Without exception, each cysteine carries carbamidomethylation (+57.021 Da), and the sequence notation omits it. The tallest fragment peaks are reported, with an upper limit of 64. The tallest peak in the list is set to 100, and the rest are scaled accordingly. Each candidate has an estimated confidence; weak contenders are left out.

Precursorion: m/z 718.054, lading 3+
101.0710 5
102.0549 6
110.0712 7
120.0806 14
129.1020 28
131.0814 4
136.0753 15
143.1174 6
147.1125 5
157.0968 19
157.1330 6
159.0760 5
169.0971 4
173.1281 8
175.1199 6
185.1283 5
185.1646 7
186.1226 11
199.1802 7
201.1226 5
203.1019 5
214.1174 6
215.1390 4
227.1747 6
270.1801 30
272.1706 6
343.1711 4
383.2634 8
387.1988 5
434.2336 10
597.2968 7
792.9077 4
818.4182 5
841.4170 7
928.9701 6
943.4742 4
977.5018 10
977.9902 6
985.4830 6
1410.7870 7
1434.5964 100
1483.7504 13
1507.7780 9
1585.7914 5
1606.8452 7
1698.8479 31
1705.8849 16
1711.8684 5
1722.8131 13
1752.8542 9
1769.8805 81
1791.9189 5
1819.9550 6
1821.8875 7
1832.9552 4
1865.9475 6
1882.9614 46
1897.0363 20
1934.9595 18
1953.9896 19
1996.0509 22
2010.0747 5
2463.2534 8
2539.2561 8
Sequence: [Carbamyl]-ILIANTGM[Oxidation]DTDKIKIFGSR
ID confidence: 40%
Other candidates: none in contention
What each peak is: F immonium at 120.0806 | a1 at 129.1020 | internal TG-CO at 131.0814 | b1 at 157.0968 | internal IA-CO at 157.1330 | internal TG at 159.0760 | y1 at 175.1199 | internal IA at 185.1283 | internal LI-CO at 199.1802 | internal LI at 227.1747 | b2 at 270.1801 | b3 at 383.2634 | y14^2 at 792.9077 | y15-NH3^2 at 841.4170 | y13 at 1483.7504 | y15 at 1698.8479 | y16-CH4SO at 1705.8849 | y16-NH3 at 1752.8542 | y16 at 1769.8805 | y17-NH3 at 1865.9475 | y17 at 1882.9614 | y18 at 1996.0509

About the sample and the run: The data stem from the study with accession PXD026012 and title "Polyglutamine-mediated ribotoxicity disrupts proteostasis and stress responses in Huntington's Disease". The study's record names Homo sapiens and Mus musculus. The sample: method: HCD, Orbitrap MS/MS peak list (MaxQuant). Enzyme: trypsin. Processing: isotope clusters collapsed and converted to charge 1; other peaks left as measured.